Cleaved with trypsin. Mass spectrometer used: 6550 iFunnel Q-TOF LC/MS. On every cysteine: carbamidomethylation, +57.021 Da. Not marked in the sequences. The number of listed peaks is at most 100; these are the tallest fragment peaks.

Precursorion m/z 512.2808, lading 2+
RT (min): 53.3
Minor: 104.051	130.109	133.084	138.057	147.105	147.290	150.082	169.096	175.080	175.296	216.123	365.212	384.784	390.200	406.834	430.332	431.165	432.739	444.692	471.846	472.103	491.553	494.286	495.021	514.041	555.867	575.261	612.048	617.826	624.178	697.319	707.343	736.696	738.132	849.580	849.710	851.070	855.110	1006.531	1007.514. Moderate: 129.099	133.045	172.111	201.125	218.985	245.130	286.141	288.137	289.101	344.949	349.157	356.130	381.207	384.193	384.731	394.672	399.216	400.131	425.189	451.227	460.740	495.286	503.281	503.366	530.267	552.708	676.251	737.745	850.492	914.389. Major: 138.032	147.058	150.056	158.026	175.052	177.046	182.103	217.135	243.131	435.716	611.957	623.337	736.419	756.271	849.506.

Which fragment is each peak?
mz,ion
381.21,y3
623.34,y5
736.42,y6
849.51,y7
175.05,b1
288.14,b2
530.27,b4
147.06,a1
503.28,precursor-H2O 2+
390.20,internal ELF
104.05,immonium M

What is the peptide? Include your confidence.
#1 [Carbamyl]-MILELFSK | 90%

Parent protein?
Glutathione S-transferase omega-1 (GSTO1, P78417), residues 115 to 122.

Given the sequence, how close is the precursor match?
We calculate m/z 512.2808, so the error is 0.0 ppm.